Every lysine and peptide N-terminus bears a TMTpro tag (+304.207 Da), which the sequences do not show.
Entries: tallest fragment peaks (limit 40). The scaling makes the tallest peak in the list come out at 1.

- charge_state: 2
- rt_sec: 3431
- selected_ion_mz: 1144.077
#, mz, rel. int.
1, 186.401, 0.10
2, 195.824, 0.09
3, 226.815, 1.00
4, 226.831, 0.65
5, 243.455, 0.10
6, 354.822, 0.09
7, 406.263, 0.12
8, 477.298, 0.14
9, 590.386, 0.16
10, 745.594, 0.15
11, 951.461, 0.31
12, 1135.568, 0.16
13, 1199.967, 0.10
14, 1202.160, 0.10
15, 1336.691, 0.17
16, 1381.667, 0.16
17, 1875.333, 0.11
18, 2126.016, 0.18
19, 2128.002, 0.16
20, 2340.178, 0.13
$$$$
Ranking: {"TALSNDTITDVQSNAYNR": 0.90}
PTMs: only the fixed ones
Chemical formula: C89[13C]7H156N26[15N]2O36
Calculated monoisotopic mass: 2286.1413 Da
Matched intensity: 29%
Cleavages seen: 5 of 17
Source protein: Uncharacterized protein (Bd3345, Q6MI31)
Location: 326-343
Order not fixed by the main ion series: S4-D6, T7-D10, V11-R18
Peak assignments:
951.46 y8
1381.67 y12
406.26 b1
477.30 b2
590.39 b3
1336.69 b10
1135.57 parent-NH3^2

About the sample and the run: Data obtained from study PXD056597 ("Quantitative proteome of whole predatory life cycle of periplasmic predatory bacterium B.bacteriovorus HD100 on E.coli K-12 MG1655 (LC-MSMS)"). Sampled organism(s): Bdellovibrio bacteriovorus HD100. Recorded for this sample: strain: HD100 and K-12 MG1655; material: cell pellet; genotype: wild type; medium: Ca/HEPES buffer. Proteolysis was carried out with trypsin. Measurements were performed with Orbitrap Fusion Lumos as the instrument.